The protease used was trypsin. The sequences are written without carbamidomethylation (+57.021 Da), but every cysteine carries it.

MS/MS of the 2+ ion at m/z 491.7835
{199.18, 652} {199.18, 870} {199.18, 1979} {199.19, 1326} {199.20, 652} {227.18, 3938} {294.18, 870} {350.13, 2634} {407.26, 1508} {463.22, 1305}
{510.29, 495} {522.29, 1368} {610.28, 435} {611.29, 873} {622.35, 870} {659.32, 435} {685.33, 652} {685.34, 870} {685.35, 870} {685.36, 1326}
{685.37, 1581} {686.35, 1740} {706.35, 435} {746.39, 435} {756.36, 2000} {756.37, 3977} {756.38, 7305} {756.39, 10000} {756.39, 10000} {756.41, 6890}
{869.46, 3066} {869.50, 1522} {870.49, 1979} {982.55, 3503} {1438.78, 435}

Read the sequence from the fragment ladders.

The 2+ precursor ion, m/z 491.7835, has neutral mass 981.552 Da.

Starting from water plus a proton (19.018), the y series reads from the C-terminus:
y2 294.18: +275.16 = a mass that would fit F + K
y3 407.26: +113.08 = L/I
y4 522.29: +115.03 = D
y5 685.36: +163.07 = Y
y6 756.39: +71.03 = A
y7 869.46: +113.07 = L/I
What is left from the last y ion to MH+: 113.10 = L/I

Partial sequence: LLAYDL<275.16>. Each L may be isoleucine.

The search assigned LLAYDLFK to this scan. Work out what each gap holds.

275.16 Da is FK, whose residues add up to 275.163.
Total: 981.554 Da calculated, 981.552 Da from the precursor.

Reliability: very high, 99%
Fragment assignments: 199.18 is a2, 227.18 is b2, 294.18 is y2, 350.13 is AYD internal, 407.26 is y3, 463.22 is LAYD internal, 522.29 is y4, 685.36 is y5, 756.39 is y6, 869.46 is y7